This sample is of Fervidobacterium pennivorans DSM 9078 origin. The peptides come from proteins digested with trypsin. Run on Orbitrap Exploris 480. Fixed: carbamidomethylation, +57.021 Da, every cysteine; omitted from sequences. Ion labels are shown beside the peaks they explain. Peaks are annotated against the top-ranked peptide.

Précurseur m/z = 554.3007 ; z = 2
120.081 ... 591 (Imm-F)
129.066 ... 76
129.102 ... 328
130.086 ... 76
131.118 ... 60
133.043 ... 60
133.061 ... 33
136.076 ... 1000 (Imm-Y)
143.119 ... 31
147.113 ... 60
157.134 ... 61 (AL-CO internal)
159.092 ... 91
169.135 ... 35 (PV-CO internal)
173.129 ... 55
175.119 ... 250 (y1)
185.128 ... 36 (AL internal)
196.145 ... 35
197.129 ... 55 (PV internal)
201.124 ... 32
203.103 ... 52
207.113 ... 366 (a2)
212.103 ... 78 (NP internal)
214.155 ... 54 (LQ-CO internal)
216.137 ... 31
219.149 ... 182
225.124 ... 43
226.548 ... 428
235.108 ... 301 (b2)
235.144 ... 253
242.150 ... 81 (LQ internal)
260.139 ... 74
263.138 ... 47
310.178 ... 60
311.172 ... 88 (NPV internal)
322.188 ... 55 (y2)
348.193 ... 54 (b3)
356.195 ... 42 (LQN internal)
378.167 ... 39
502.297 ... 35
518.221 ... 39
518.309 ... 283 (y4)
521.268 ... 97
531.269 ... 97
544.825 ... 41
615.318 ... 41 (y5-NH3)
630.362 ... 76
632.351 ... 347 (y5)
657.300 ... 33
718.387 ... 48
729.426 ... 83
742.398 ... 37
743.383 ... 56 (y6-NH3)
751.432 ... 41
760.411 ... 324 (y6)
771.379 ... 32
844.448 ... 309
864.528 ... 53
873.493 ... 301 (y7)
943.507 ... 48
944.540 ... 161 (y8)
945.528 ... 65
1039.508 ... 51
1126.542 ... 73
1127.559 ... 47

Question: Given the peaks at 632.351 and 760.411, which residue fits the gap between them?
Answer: The gap amounts to 128.060; the matching residue is glutamine (Q) at residue mass 128.059.

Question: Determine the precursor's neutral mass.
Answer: That works out to 1106.587 Da: (m/z − 1.00728) × 2.

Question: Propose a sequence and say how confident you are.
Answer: {"YALQNPVFR": "99%"}

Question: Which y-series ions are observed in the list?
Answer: y1, y2, y4, y5, y6, y7 and y8.